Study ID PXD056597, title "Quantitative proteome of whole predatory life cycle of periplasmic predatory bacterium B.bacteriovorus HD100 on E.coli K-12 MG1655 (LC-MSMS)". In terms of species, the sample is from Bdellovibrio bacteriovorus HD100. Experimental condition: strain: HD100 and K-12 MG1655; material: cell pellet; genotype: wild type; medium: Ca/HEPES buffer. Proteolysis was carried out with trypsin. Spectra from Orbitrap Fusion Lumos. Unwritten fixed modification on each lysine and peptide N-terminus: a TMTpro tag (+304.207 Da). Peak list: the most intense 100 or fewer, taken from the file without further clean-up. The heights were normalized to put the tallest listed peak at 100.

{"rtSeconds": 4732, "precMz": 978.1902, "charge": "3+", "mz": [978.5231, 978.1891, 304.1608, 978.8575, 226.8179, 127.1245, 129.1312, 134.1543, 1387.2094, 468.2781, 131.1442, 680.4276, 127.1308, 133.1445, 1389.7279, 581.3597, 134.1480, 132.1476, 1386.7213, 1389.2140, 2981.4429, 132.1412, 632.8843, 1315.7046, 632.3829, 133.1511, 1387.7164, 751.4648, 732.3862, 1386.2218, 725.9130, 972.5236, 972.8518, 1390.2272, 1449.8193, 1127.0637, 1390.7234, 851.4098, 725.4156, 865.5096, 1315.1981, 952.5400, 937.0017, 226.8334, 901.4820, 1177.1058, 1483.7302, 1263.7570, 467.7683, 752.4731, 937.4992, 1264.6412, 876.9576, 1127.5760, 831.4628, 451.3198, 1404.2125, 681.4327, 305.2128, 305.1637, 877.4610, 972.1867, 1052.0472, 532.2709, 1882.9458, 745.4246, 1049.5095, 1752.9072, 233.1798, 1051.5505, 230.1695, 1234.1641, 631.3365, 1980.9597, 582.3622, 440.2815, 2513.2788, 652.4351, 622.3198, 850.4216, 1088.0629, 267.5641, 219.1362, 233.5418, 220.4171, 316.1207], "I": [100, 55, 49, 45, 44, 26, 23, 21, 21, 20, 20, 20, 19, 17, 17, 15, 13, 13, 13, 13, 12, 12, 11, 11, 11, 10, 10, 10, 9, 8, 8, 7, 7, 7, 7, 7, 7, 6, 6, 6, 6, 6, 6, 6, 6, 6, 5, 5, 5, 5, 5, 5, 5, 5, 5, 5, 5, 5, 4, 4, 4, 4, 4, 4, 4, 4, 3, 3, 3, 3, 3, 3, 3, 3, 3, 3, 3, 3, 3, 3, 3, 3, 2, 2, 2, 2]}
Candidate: YLVANSVEGMDADKVTVLDER
Match probability: 99%
Alternatives: n/a
Modifications: only the fixed ones; Formula: C115[13C]14H212N28[15N]4O42S; Calculated monoisotopic mass: 2931.5509 Da; Precursor mass error: -0.7 ppm; Matched intensity: 72%; Cleavages seen: 14 of 20; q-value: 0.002; From protein: Flagellar M-ring protein (fliF, Q6MHY0); Protein's organism: Bdellovibrio bacteriovorus; Neutral mass: 2931.549 Da; Order not fixed by the main ion series: V7-E8, G9-D11, A12-D13, L18-D19, E20-R21
Peak identities: reporter ion 127.1245 | reporter ion 127.1308 | reporter ion 129.1312 | reporter ion 131.1442 | reporter ion 132.1412 | reporter ion 132.1476 | reporter ion 133.1445 | reporter ion 133.1511 | reporter ion 134.1480 | reporter ion 134.1543 | y2 304.1608 | y2 13C 305.1637 | whole tag 305.2128 | a1 440.2815 | b1 468.2781 | y4 532.2709 | b2 581.3597 | b2 13C 582.3622 | y5 631.3365 | y8^2 632.3829 | y8^2 13C 632.8843 | a3 652.4351 | b3 680.4276 | b3 13C 681.4327 | y10^2 725.4156 | y10^2 13C 725.9130 | y6 732.3862 | b4 751.4648 | b4 13C 752.4731 | y7 831.4628 | b5 865.5096 | y13^2 876.9576 | y13^2 13C 877.4610 | b6 952.5400 | precursor-H2O^3 972.1867 | precursor-H2O^3 13C 972.5236 | precursor-H2O^3 13C2 972.8518 | precursor^3 978.1891 | precursor^3 13C 978.5231 | precursor^3 13C2 978.8575 | b14^2 1051.5505 | b14^2 13C 1052.0472 | y18^2 1127.0637 | y8 1263.7570 | b19^2 1315.1981 | b19^2 13C 1315.7046 | y10 1449.8193 | b11 1483.7302 | y13 1752.9072